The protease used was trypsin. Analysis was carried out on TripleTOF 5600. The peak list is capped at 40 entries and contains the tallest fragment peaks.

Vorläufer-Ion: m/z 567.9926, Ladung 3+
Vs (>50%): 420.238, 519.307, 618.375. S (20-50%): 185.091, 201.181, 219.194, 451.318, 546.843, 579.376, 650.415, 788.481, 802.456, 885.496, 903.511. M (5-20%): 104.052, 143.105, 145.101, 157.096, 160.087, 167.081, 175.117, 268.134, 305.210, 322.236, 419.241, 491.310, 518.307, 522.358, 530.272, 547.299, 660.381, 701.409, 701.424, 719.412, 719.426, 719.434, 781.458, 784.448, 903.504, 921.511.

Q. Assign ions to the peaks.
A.
519.307 → b2
420.238 → b1
618.375 → b3
579.376 → y3
451.318 → y1
903.511 → b6-H2O
650.415 → y4
802.456 → b5-H2O
701.409 → b4-H2O
522.358 → y2
491.310 → a2
305.210 → cleaved tag
104.052 → immonium M
781.458 → y5
719.426 → b4
921.511 → b6

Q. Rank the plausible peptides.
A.
  [iTRAQ8plex]-DVVTTTMAGAK[iTRAQ8plex] (99%)

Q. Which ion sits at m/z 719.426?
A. m/z 719.426 = b4; the first 4 residues (DVVT), charge 1+.

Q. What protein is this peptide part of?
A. Perilipin-2 (Plin2, P43883), residues 117 to 127.